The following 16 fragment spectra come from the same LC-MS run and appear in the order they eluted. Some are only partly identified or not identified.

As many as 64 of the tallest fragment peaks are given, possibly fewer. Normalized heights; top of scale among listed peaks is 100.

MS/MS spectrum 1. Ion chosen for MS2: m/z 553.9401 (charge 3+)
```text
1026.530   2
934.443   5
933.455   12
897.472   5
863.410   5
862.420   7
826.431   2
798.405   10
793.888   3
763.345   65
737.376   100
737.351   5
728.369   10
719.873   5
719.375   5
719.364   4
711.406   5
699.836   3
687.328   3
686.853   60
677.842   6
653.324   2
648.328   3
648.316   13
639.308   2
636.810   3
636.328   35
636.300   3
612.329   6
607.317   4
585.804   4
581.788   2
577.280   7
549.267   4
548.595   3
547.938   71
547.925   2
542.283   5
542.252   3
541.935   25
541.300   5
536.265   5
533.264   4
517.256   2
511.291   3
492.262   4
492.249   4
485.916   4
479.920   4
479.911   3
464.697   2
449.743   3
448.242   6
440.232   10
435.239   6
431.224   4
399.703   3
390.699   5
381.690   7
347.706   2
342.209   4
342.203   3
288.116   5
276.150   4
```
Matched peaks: no ion series assigned
Peptide call: no confident match

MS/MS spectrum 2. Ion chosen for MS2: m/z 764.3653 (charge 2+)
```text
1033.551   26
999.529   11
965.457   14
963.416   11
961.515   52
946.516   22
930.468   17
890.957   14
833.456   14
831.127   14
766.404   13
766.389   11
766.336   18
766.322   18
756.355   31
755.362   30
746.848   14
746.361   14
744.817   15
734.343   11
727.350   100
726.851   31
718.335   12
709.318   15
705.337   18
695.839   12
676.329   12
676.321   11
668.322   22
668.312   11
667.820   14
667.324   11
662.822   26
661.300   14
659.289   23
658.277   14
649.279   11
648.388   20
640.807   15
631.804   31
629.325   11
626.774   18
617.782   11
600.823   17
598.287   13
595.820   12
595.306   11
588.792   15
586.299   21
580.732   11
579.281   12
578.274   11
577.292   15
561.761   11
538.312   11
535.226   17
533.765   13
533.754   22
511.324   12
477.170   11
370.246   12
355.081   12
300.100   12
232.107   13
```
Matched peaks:
- 658.277: y14(2+)
- 511.324: b5
- 648.388: b6
- 946.516: b10
- 1033.551: b11
- 640.807: b13(2+)
- 676.321: b14(2+)
- 726.851: b15(2+)
- 477.170: y5-H2O
- 649.279: y14-H2O(2+)
- 631.804: b13-H2O(2+)
- 667.324: b14-H2O(2+)
- 667.820: b14-NH3(2+)
- 718.335: b15-NH3(2+)
- 755.362: p-H2O(2+)
- 668.322: b14-NH3(2+)+i
Peptide call: VLGQLHGGPSSC[+57.0215]SATG, probability 0.99

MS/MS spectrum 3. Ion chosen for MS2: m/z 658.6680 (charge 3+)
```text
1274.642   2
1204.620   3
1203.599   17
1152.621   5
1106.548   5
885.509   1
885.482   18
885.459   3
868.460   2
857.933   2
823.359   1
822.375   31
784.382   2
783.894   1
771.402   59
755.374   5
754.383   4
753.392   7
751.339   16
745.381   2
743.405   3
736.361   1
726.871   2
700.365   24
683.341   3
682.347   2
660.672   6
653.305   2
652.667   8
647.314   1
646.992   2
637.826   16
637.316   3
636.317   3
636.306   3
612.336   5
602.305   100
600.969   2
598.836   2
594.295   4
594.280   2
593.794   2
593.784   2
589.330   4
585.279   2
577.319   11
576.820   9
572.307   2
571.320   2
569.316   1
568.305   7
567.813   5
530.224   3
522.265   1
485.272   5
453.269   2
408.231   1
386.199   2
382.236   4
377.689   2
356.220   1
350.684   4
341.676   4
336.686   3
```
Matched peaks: no ion series assigned
Peptide call: no confident match

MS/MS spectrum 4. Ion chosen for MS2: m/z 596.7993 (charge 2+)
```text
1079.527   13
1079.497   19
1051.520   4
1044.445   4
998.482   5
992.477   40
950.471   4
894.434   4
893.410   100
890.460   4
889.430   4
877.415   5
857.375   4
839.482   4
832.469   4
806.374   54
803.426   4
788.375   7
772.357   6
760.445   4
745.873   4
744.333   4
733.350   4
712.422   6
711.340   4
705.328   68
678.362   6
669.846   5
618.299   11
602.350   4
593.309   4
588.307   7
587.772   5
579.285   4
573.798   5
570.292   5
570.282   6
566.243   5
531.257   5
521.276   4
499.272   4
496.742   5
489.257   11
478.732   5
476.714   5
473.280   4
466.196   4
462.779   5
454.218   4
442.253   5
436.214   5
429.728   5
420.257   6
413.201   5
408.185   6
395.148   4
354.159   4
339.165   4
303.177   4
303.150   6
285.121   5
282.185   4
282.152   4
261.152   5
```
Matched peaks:
- 303.177: y2
- 489.257: y3
- 618.299: y4
- 705.328: y5
- 806.374: y6
- 893.410: y7
- 992.477: y8
- 496.742: y8(2+)
- 1079.497: y9
- 788.375: y6-H2O
- 531.257: y9-H2O(2+)
Peptide call: LSVSTSEWQR, probability 0.75 / anything else, probability 0.25

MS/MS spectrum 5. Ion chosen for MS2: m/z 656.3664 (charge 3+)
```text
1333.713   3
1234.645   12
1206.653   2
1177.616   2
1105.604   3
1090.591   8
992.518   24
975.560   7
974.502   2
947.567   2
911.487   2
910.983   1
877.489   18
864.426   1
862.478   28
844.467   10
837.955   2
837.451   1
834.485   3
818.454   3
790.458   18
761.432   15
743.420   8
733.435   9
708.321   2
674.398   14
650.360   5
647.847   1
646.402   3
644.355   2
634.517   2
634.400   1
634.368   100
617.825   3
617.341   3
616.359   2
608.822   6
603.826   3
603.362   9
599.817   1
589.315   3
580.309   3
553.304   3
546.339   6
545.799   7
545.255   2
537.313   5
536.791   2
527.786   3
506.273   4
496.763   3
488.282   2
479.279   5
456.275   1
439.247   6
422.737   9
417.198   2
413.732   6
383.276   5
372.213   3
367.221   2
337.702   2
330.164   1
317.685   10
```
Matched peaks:
- 992.518: y9
- 496.763: y9(2+)
- 1105.604: y10
- 553.304: y10(2+)
- 1206.653: y11
- 603.826: y11(2+)
- 603.362: b5
- 674.398: b6
- 337.702: b6(2+)
- 761.432: b7
- 862.478: b8
- 975.560: b9
- 488.282: b9(2+)
- 974.502: y9-H2O
- 743.420: b7-H2O
- 372.213: b7-H2O(2+)
- 844.467: b8-H2O
- 422.737: b8-H2O(2+)
- 479.279: b9-H2O(2+)
- 646.402: a6
- 733.435: a7
- 834.485: a8
- 947.567: a9
- 650.360: p-H2O(3+)
- 546.339: int(LIYR)
Peptide call: GLIYRASTLASGVP[+15.9949]SRFR, probability 0.35 / anything else, probability 0.65

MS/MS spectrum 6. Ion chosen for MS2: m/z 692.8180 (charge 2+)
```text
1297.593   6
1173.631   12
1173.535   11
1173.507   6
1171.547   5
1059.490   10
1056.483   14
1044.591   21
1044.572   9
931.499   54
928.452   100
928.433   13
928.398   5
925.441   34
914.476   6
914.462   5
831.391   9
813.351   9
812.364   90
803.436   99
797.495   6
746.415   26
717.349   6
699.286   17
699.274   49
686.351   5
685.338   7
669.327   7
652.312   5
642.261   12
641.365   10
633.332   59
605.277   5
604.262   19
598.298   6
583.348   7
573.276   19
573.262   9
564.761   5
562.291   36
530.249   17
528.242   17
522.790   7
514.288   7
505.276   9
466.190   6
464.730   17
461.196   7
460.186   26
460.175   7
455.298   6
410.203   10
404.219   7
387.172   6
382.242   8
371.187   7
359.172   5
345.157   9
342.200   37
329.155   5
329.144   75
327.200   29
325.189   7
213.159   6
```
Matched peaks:
- 642.261: y5
- 699.274: y6
- 812.364: y7
- 925.441: y8
- 1056.483: y9
- 329.144: b3
- 460.186: b4
- 573.276: b5
- 686.351: b6
- 669.327: b6-NH3
- 345.157: int(VNM)
- 359.172: int(NMI)
Peptide call: DVNMIIGN[+0.9840]GYC[+57.0215]K, probability 0.80 / anything else, probability 0.20

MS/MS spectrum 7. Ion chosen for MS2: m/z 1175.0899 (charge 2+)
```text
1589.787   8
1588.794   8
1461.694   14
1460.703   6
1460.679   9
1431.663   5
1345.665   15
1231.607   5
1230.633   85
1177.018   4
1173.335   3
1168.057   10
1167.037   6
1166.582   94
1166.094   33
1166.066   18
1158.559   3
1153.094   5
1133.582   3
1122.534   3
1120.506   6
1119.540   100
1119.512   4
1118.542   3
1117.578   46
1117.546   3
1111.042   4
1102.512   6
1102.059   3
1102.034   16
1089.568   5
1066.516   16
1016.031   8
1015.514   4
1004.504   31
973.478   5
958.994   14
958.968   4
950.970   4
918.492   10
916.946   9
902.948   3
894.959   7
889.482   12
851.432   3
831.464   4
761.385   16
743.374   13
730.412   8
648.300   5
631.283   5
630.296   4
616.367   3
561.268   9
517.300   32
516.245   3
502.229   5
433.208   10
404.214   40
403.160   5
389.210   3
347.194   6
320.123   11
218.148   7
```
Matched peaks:
- 218.148: y2
- 347.194: y3
- 404.214: y4
- 517.300: y5
- 616.367: y6
- 730.412: y7
- 831.464: y8
- 918.492: y9
- 1133.582: y11
- 1230.633: y12
- 1345.665: y13
- 1460.679: y14
- 1588.794: y15
- 851.432: y16(2+)
- 894.959: y17(2+)
- 958.994: y18(2+)
- 1015.514: y19(2+)
- 1117.578: y21(2+)
- 320.123: b3
- 433.208: b4
- 561.268: b5
- 648.300: b6
- 761.385: b7
- 889.482: b8
- 1004.504: b9
- 1119.540: b10
- 1431.663: b13
- 916.946: b17(2+)
- 973.478: b18(2+)
- 1066.516: b20(2+)
- 1102.034: b21(2+)
- 630.296: b6-H2O
- 631.283: b6-NH3
- 743.374: b7-H2O
- 1102.512: b10-NH3
- 1166.066: p-H2O(2+)
- 1166.582: p-NH3(2+)
- 1461.694: y14+i
- 1589.787: y15+i
Peptide call: N[+0.9840]GFIQSLKDDPSQSTNVLGEAK, probability 0.98

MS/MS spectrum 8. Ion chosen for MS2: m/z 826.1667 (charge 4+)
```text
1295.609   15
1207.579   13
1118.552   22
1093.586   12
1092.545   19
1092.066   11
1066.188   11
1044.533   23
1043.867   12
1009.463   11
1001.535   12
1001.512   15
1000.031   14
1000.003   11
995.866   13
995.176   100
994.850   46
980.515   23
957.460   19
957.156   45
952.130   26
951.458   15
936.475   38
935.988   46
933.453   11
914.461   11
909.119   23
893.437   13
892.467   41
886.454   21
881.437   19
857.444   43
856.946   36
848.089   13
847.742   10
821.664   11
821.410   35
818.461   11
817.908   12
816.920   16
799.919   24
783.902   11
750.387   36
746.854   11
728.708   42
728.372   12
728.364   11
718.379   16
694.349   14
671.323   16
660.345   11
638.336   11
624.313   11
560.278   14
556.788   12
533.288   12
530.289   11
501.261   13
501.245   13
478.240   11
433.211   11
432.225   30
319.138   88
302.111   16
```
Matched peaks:
- 530.289: y5
- 1001.535: y9
- 501.261: y9(2+)
- 750.387: y14(2+)
- 799.919: y15(2+)
- 856.946: y16(2+)
- 892.467: y17(2+)
- 935.988: y18(2+)
- 624.313: y18(3+)
- 1000.003: y19(2+)
- 1092.066: y21(2+)
- 728.372: y21(3+)
- 847.742: y24(3+)
- 914.461: y26(3+)
- 957.156: y27(3+)
- 994.850: y28(3+)
- 1043.867: y29(3+)
- 319.138: b3
- 432.225: b4
- 560.278: b5
- 1118.552: b10
- 556.788: y10-NH3(2+)
- 302.111: b3-NH3
- 821.410: p-H2O(4+)
- 821.664: p-NH3(4+)
- 728.708: y21(3+)+i
- 857.444: y16(2+)+i
- 995.176: y28(3+)+i
Peptide call: NGFIQSLKDDPSQSANVLGEAQKLN[+0.9840]DSQAPK as its M+1 isotope, probability 0.65 / NGFIQSLKDDPSQ[+0.9840]SANVLGEAQKLN[+0.9840]DSQAPK, probability 0.10 / anything else, probability 0.25

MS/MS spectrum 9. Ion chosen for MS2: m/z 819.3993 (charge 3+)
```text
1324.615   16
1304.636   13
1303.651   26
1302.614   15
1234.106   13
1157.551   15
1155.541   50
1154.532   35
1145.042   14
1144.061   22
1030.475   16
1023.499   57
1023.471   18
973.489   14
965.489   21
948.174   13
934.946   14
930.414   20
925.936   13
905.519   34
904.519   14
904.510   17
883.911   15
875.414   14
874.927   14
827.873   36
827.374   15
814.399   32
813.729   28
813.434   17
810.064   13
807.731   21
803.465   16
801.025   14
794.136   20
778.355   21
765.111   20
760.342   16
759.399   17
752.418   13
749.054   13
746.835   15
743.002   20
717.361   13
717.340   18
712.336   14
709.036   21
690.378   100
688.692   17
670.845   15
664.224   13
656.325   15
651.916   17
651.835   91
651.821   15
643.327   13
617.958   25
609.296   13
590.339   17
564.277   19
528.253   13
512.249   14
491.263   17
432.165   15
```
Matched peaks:
- 690.378: y6
- 803.465: y7
- 904.510: y8
- 651.835: y12(2+)
- 717.361: y13(2+)
- 1023.499: b9
- 512.249: b9(2+)
- 1154.532: b10
- 712.336: b13(2+)
- 827.374: b15(2+)
- 883.911: b16(2+)
- 643.327: y12-NH3(2+)
- 875.414: b16-NH3(2+)
- 925.936: b17-NH3(2+)
- 813.729: p-NH3(3+)
- 1155.541: b10+i
Peptide call: VAGMEK[+14.0157]VYMMPDGETITVSVER, probability 0.20 / VAGME[+14.0157]KVYMMPDGETITVSVER, probability 0.20 / anything else, probability 0.60

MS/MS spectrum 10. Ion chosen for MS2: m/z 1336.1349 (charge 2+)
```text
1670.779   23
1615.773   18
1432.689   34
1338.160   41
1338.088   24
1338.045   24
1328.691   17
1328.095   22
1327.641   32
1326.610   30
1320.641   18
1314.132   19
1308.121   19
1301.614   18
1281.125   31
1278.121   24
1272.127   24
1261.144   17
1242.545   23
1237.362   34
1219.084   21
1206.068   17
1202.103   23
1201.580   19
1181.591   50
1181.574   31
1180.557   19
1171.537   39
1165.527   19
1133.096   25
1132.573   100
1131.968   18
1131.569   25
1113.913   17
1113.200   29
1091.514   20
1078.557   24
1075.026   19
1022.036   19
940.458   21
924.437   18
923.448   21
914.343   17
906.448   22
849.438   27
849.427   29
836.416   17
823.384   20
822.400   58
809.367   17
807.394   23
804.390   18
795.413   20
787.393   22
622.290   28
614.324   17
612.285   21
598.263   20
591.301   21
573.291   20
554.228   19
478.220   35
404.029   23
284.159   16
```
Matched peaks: no ion series assigned
Peptide call: no confident match

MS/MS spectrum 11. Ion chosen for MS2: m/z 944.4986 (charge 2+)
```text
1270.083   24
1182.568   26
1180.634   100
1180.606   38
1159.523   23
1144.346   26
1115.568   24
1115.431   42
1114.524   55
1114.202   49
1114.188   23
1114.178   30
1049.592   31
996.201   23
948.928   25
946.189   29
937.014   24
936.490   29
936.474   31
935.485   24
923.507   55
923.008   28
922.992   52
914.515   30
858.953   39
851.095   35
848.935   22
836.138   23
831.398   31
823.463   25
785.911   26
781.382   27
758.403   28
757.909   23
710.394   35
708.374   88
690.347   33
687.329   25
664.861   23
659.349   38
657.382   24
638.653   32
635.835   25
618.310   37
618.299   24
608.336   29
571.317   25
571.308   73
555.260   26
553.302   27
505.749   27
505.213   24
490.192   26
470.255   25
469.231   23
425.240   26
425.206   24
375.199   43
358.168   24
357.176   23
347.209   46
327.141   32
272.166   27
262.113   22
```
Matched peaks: no ion series assigned
Peptide call: no confident match

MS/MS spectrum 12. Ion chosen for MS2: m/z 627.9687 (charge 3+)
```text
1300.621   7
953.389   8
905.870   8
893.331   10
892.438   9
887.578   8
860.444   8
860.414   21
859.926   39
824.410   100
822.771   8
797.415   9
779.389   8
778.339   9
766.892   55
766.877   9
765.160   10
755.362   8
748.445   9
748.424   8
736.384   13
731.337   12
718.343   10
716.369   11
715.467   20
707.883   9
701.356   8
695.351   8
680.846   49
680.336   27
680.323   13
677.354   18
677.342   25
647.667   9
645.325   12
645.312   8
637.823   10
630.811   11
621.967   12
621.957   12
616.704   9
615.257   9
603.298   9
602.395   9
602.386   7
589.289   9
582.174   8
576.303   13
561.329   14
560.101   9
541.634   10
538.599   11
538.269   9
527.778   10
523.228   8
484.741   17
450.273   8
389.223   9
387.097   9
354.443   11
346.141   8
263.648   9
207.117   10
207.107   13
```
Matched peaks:
- 576.303: y5
- 677.342: y6
- 766.892: y13(2+)
- 824.410: y14(2+)
- 859.926: y15(2+)
- 603.298: b10(2+)
- 701.356: b12-H2O(2+)
- 621.967: p-H2O(3+)
- 346.141: int(CEI)
Peptide call: YADCEIIHFLTLSDNK, probability 0.75 / anything else, probability 0.25

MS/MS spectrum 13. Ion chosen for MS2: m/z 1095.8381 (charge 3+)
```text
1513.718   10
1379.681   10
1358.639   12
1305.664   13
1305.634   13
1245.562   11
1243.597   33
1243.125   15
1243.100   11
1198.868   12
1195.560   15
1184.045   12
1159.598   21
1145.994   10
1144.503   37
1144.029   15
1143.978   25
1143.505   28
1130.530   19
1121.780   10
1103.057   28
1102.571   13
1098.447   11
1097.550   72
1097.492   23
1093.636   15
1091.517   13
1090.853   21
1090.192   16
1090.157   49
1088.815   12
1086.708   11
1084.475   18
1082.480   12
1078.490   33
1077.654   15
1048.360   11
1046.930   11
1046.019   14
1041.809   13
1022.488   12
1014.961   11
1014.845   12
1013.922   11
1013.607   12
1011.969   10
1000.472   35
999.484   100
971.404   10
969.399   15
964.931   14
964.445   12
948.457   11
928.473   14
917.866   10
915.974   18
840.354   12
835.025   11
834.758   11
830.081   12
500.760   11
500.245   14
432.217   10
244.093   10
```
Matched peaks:
- 432.217: y3
- 999.484: y8
- 500.245: y8(2+)
- 1130.530: y9
- 1245.562: y10
- 1358.639: y11
- 1143.505: b19(2+)
- 1011.969: b17-NH3(2+)
Peptide call: ADNNFNKEQQNAFYEILN[+0.9840]MPNLNEEQR as its M+1 isotope, probability 0.20 / ADNNFNKEQQN[+0.9840]AFYEILN[+0.9840]MPNLNEEQR, probability 0.15 / ADNNFNKEQQ[+0.9840]NAFYEILN[+0.9840]MPNLNEEQR, probability 0.10 / ADNNFNKEQ[+0.9840]QNAFYEILN[+0.9840]MPNLNEEQR, probability 0.05 / anything else, probability 0.50

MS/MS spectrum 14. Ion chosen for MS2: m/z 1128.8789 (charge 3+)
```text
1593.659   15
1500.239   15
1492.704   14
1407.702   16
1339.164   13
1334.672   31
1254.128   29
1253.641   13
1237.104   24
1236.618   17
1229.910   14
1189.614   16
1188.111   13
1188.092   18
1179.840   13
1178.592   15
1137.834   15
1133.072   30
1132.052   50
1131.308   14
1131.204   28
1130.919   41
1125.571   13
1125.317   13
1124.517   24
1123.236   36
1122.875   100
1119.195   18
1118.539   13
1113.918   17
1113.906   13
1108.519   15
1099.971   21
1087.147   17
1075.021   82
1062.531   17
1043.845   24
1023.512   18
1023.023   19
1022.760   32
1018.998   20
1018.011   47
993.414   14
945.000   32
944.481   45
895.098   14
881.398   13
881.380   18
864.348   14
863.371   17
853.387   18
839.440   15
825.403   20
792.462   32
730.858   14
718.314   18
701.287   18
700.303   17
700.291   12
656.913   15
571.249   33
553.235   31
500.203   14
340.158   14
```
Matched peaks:
- 792.462: y7
- 944.481: y16(2+)
- 1018.011: y17(2+)
- 1075.021: y18(2+)
- 1188.111: y20(2+)
- 1407.702: y23(2+)
- 1500.239: y25(2+)
- 500.203: b4
- 571.249: b5
- 718.314: b6
- 881.380: b7
- 553.235: b5-H2O
- 700.303: b6-H2O
- 701.287: b6-NH3
- 863.371: b7-H2O
- 864.348: b7-NH3
- 993.414: b8-NH3
- 853.387: a7
- 1122.875: p-H2O(3+)
Peptide call: EQQNAFYEILNM[+15.9949]PNLNEEQRN[+0.9840]GFIQSLK, probability 0.65 / EQQNAFYEILNM[+15.9949]PN[+0.9840]LNEEQRNGFIQSLK, probability 0.05 / EQQNAFYEILNM[+15.9949]PNLN[+0.9840]EEQRNGFIQSLK, probability 0.05 / EQQNAFYEILNM[+15.9949]PNLNEEQ[+0.9840]RNGFIQSLK, probability 0.05 / anything else, probability 0.20

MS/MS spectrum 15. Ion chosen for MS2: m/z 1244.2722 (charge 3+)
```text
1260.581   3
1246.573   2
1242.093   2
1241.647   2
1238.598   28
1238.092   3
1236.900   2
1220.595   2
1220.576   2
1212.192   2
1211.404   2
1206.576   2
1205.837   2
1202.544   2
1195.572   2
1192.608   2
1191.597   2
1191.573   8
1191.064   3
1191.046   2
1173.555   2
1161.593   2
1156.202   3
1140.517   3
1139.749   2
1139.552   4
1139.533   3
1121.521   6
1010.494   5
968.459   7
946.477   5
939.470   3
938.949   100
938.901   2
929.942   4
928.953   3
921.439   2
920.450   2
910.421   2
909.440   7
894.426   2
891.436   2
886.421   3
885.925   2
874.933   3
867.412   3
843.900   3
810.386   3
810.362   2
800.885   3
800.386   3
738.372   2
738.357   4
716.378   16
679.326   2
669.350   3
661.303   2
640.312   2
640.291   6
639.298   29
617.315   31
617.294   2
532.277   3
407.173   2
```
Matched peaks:
- 1191.597: y10
- 617.315: b12(2+)
- 1238.598: p-NH3(3+)
- 1192.608: y10+i
Peptide call: GALEGKSLC[+57.0215]FLGDDDFTSLSVVN[+0.9840]LYEGIIPEDQK, probability 0.40 / GALEGKSLC[+57.0215]FLGDDDFTSLSVVNLYEGIIPEDQK as its M+1 isotope, probability 0.20 / anything else, probability 0.40

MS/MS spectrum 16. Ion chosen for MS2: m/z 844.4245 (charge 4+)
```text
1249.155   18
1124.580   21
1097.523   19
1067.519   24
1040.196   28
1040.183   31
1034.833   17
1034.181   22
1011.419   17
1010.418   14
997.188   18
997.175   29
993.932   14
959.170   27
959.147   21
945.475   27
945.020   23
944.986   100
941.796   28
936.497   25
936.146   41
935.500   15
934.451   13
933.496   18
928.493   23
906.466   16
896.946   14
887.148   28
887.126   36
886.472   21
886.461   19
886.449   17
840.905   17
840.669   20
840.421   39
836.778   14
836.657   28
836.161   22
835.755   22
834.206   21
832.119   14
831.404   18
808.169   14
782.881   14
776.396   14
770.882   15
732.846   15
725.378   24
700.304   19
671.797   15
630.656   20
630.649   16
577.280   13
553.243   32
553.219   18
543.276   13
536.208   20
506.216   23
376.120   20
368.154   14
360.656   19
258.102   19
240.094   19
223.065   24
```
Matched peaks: no ion series assigned
Peptide call: none found

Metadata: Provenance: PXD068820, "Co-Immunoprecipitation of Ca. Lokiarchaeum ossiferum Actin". Species sampled: Candidatus Lokiarchaeum ossiferum. The study asks which proteins interact with the archaeal actin homologue (Lokiactin) in the Asgard archaeon Candidatus Lokiarchaeum ossiferum, as part of work on actin-dependent protrusion dynamics and crawling motility. Formaldehyde-crosslinked enrichment cultures were lysed, and Lokiactin complexes were immunoprecipitated with an anti-Lokiactin antibody, with IgG beads as the negative control, in replicate pull-downs. Sample conditions: material: formaldehyde-crosslinked cell lysate; treatment: anti-Lokiactin antibody pull-down; extract: immunoprecipitation, on-bead digest. The peptides result from digestion with trypsin. Spectra were acquired on timsTOF HT.